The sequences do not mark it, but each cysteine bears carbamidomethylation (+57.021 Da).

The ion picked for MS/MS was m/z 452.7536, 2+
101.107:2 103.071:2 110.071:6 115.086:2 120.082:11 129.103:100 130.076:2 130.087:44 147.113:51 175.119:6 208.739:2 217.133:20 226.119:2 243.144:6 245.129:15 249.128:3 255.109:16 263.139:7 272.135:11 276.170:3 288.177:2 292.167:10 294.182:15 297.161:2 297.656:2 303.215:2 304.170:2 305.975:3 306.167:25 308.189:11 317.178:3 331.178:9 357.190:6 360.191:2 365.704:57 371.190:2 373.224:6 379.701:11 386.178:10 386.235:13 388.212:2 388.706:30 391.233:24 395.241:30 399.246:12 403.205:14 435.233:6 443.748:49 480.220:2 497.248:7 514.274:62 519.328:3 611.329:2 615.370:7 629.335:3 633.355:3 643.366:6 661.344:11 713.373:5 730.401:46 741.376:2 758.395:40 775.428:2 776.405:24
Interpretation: DRNKPFK (99%)
Modifications: none
Formula: C40H65N13O11
Calculated monoisotopic mass: 903.4926 Da
Intensity explained: 70%
Bonds covered: 6 of 6
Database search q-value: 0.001
Observed mass: 903.493 Da
Order not shown by the fragments: none
Ion assignments: 147.113 -> y1, 294.182 -> y2, 391.233 -> y3, 519.328 -> y4, 395.241 -> y6++, 272.135 -> b2, 386.178 -> b3, 514.274 -> b4, 611.329 -> b5, 306.167 -> b5++, 758.395 -> b6, 379.701 -> b6++, 129.103 -> y1-H2O, 130.087 -> y1-NH3, 276.170 -> y2-H2O, 373.224 -> y3-H2O, 255.109 -> b2-NH3, 497.248 -> b4-NH3, 249.128 -> b4-NH3++, 297.161 -> b5-H2O++, 297.656 -> b5-NH3++, 371.190 -> b6-NH3++, 730.401 -> a6, 443.748 -> parent-H2O++, 217.133 -> internal PF-CO, 243.144 -> internal NK, 245.129 -> internal PF, 399.246 -> internal RNK, 101.107 -> imm. K, 120.082 -> imm. F

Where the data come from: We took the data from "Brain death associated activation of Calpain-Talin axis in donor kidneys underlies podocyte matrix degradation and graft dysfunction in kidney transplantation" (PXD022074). Organism of origin: Homo sapiens. Peptides were generated by digestion with trypsin. Acquisition instrument: Q Exactive HF.